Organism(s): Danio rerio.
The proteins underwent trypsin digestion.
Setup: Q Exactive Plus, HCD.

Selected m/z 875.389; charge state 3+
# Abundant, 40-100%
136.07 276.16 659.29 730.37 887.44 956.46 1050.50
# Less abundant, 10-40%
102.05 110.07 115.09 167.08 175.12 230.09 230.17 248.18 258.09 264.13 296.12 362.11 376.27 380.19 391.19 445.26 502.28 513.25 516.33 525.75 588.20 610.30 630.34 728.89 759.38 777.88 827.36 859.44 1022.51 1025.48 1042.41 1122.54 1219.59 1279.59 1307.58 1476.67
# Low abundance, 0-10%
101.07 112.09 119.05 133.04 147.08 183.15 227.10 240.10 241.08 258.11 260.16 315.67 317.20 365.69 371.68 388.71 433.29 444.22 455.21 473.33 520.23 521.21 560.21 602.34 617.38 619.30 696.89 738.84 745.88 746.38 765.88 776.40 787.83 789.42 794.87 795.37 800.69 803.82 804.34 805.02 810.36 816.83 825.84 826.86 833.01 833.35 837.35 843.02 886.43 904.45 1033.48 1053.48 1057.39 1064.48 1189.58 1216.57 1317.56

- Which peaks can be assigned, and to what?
  y_1 +R	175.12
y_2 +T	276.16
y_3 +D	391.19
y_4 +E	520.23
y_6 +PI	730.37
y_6 2+	365.69
y_8 +PE	956.46
y_11 +PPS[+79.9663]	1317.56
y_11 2+	659.29
y_13 2+ +PC[+57.0215]	787.83
b_1 +[+229.1629]-S	317.20
b_2 +Q	445.26
b_3 +G	502.28
b_4 +Q	630.34
b_5 +E	759.38
b_6 +Q	887.44
b_7 +Y	1050.50
b_9 +PC[+57.0215]	1307.58
y_9-H3PO4	1025.48
y_9-H3PO4 2+	513.25
y_10-H3PO4	1122.54
y_11-H3PO4	1219.59
y_11-H3PO4 2+	610.30
y_13-H3PO4	1476.67
y_13-H3PO4 2+	738.84
b_7-NH3	1033.48
a_4	602.34
a_6	859.44
a_7	1022.51
a_9	1279.59
internal PE	227.10
internal PC[+57.0215]-CO	230.09
internal QE-H2O	240.10
internal PC[+57.0215]	258.09
internal QE	258.11
internal PPS[+79.9663]	362.11
internal PIED	455.21
internal PPS[+79.9663]PE	588.20
immonium Q	101.07
immonium E	102.05
immonium R-NH3	112.09
immonium C(cam)	133.04
immonium Y	136.07
whole tag	230.17

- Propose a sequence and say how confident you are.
  * [+229.1629]-SQGQEQYPC[+57.0215]PPS[+79.9663]PEPIEDTR - confident

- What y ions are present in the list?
  y1, y2, y3, y4, y6, y8, y11 and y13.